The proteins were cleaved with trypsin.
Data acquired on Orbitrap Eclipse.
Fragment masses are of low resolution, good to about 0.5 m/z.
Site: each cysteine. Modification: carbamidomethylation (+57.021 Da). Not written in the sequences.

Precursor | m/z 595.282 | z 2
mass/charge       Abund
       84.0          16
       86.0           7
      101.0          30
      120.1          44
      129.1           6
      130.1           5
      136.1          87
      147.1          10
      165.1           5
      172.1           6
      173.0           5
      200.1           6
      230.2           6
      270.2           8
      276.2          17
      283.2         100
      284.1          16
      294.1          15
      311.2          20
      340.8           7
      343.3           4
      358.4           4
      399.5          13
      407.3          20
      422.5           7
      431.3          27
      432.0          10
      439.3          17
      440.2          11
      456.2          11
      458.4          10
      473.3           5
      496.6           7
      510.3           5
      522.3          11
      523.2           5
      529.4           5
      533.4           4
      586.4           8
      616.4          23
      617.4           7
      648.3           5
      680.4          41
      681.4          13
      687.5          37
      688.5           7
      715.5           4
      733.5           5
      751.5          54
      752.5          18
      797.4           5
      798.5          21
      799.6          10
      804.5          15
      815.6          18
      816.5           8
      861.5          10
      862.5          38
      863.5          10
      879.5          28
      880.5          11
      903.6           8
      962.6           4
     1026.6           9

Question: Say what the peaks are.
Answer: 147.1 [y1] | 294.1 [y2] | 407.3 [y3] | 522.3 [y4] | 680.4 [y6] | 340.8 [y6^2] | 751.5 [y7] | 879.5 [y8] | 1026.6 [y9] | 311.2 [b2] | 439.3 [b3] | 510.3 [b4] | 129.1 [y1-H2O] | 276.2 [y2-H2O] | 733.5 [y7-H2O] | 861.5 [y8-H2O] | 431.3 [y8-H2O^2] | 283.2 [a2] | 586.4 [precursor-H2O^2] | 86.0 [immonium L/I] | 120.1 [immonium F] | 523.2 [y4 iso1] | 681.4 [y6 iso1] | 752.5 [y7 iso1] | 880.5 [y8 iso1]

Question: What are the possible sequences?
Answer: YFQASADLM(+15.99)K
P(correct): 0.99
Could also be: none

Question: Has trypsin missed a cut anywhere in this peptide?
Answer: Zero missed sites.